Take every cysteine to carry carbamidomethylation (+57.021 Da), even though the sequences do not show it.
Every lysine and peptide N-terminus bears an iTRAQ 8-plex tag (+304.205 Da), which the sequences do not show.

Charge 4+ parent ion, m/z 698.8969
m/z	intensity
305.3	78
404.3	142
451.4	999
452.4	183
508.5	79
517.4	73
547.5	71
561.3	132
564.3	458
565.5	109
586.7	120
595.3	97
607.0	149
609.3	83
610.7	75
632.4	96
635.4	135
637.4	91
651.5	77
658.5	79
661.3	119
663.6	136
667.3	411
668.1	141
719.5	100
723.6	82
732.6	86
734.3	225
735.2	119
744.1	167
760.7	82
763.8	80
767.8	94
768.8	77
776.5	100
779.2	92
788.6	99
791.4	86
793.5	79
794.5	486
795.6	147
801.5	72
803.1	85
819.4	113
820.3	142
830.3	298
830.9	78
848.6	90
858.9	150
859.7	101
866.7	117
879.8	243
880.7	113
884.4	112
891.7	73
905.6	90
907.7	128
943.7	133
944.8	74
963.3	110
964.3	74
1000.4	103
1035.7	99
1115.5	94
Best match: VLDSFCEGLKQLDDLK
Match confidence: very strong, 99%
Close rivals: none close
Explained intensity: 46%
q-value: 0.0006
From protein: Hemoglobin fetal subunit beta (P02081)
Ion assignments:
305.3	78	?
404.3	142	b1
451.4	999	y1
452.4	183	y1 M+1
508.5	79	?
517.4	73	b2
547.5	71	?
561.3	132	?
564.3	458	y2
565.5	109	?
586.7	120	?
595.3	97	?
607.0	149	b8++
609.3	83	?
610.7	75	?
632.4	96	b3
635.4	135	?
637.4	91	?
651.5	77	?
658.5	79	?
661.3	119	?
663.6	136	b9++
667.3	411	?
668.1	141	?
719.5	100	b4
723.6	82	?
732.6	86	?
734.3	225	?
735.2	119	?
744.1	167	?
760.7	82	?
763.8	80	?
767.8	94	?
768.8	77	?
776.5	100	y4-H2O
779.2	92	?
788.6	99	?
791.4	86	y8++ or y15-H2O+++
793.5	79	?
794.5	486	y4
795.6	147	y4 M+1
801.5	72	?
803.1	85	?
819.4	113	?
820.3	142	?
830.3	298	?
830.9	78	?
848.6	90	b5-H2O
858.9	150	?
859.7	101	?
866.7	117	b5
879.8	243	b10++
880.7	113	?
884.4	112	y10++
891.7	73	?
905.6	90	?
907.7	128	y5
943.7	133	b11++
944.8	74	?
963.3	110	?
964.3	74	?
1000.4	103	b12++
1035.7	99	y6
1115.5	94	?

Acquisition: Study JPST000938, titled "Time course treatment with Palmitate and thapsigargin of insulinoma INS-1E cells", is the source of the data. Taxon: Rattus rattus. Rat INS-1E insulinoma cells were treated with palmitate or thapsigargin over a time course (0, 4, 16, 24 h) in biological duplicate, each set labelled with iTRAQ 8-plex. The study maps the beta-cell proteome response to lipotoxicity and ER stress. Recorded for this sample: material: INS-1E insulinoma cells; strain: INS-1E. Digestion was done with trypsin. MS/MS on LTQ Orbitrap Velos, fragmentation by CID. MS2 resolution: low (0.5 m/z tolerance).